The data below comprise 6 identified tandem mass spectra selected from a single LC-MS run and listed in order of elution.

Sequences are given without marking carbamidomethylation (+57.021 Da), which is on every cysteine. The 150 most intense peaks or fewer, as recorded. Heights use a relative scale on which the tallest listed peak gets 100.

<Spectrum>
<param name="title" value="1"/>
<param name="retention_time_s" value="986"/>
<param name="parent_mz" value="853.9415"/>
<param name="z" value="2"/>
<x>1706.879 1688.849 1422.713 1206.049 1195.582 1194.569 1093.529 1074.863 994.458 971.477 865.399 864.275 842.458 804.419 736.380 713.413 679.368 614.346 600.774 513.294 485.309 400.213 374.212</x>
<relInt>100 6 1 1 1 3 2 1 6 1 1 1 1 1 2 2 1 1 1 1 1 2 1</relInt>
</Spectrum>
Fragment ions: y3+ at 374.212; y7+ at 736.380; y8+ at 865.399; y9+ at 994.458; y10+ at 1093.529; y11+ at 1194.569; y13+ at 1422.713; b4+ at 400.213; b5+ at 513.294; b6+ at 614.346; b7+ at 713.413; b8+ at 842.458; a5+ at 485.309; y11+ 13C at 1195.582
Leading candidate: VGKDLTVEEGYAAAQR
Confidence in the match: 0.90
Other contenders: -

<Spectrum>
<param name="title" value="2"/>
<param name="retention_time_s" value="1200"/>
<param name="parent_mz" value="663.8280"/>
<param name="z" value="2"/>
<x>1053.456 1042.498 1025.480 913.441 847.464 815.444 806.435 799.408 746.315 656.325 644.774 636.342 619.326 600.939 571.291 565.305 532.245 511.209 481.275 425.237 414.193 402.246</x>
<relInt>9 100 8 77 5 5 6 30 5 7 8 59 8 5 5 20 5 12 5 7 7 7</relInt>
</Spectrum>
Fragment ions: y3+ at 402.246; y4+ at 565.305; y5+ at 636.342; y6+ at 799.408; y7+ at 913.441; y8+ at 1042.498; b4+ at 414.193; y5-NH3+ at 619.326; y8-NH3+ at 1025.480; b5-NH3+ at 511.209
Leading candidate: NGLENYAYNLR
Confidence in the match: 0.99
Other contenders: -

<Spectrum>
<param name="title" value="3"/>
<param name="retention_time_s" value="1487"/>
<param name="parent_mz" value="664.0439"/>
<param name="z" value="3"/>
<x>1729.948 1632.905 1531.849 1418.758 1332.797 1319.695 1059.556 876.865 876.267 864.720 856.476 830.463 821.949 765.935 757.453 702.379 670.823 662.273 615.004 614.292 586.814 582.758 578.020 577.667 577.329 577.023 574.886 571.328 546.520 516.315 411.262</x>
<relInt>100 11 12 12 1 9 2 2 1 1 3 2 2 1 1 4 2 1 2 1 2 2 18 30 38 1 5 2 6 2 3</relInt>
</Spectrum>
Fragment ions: y4+ at 516.315; y6+ at 702.379; y7+ at 830.463; y9+ at 1059.556; y10++ at 586.814; y11+ at 1319.695; y12+ at 1418.758; y13+ at 1531.849; y14+ at 1632.905; y15+ at 1729.948; y15-H2O++ at 856.476; int. PTLV at 411.262
Leading candidate: FIPTLVFLNDKGEIVER
Confidence in the match: 0.99
Other contenders: -

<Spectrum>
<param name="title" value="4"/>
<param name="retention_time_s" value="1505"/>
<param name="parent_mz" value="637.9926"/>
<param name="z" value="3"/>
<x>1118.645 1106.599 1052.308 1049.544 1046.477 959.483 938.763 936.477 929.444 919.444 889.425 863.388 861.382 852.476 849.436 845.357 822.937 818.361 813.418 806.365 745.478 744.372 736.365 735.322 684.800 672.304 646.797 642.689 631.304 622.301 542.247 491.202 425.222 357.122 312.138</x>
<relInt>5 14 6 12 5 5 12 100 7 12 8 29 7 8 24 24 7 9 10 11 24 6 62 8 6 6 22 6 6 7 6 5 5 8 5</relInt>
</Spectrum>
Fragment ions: y6+ at 736.365; y7+ at 849.436; y7++ at 425.222; y8+ at 936.477; y9+ at 1049.544; y10+ at 1106.599; b7+ at 735.322; b8+ at 806.365; b9+ at 863.388; y8-NH3+ at 919.444; b11-NH3+ at 1046.477
Leading candidate: SSIFDANAGISLNDNFVK
Confidence in the match: 0.90
Other contenders: -

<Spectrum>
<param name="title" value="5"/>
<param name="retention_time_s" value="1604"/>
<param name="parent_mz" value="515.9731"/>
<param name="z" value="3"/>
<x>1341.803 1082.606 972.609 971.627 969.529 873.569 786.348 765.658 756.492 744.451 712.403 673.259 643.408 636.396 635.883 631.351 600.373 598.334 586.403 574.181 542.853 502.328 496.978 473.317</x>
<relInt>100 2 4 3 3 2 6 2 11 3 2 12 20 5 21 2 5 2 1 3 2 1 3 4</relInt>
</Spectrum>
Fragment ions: y4+ at 502.328; y6+ at 744.451; y8+ at 971.627; y9++ at 542.853; y10++ at 600.373; y11++ at 635.883; y12+ at 1341.803
Leading candidate: GFAADIVKLEEILK
Confidence in the match: 0.99
Other contenders: -

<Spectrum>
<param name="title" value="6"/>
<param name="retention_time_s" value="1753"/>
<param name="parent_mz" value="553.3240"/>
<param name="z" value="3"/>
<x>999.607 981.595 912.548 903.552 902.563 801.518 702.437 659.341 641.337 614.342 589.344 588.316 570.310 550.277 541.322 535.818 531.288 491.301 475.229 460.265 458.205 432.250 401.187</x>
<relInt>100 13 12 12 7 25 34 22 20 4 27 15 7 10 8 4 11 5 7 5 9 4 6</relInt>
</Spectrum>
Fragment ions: y5+ at 589.344; y6+ at 702.437; y7+ at 801.518; y8+ at 902.563; y9+ at 999.607; y10++ at 535.818; b5+ at 475.229; b6+ at 588.316; b7+ at 659.341; y9-H2O+ at 981.595; y9-H2O++ at 491.301; b4-NH3+ at 401.187; b5-NH3+ at 458.205; b6-H2O+ at 570.310; b7-H2O+ at 641.337
Leading candidate: QAFAGLAPTVLESLLK
Confidence in the match: 0.90
Other contenders: -

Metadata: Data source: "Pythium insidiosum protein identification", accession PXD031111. Species sampled: Pythium sp. PV So7. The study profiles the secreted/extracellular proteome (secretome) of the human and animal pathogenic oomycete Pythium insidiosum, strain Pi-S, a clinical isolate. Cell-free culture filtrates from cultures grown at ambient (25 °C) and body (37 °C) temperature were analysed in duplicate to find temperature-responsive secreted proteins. Sample conditions: strain: Pi-S; material: cell-free culture filtrate; medium: Sabouraud dextrose broth; time: 7 days; treatment: 25 °C (ambient temperature). Proteolysis: trypsin. Spectrometer: Bruker Daltonics micrOTOF series.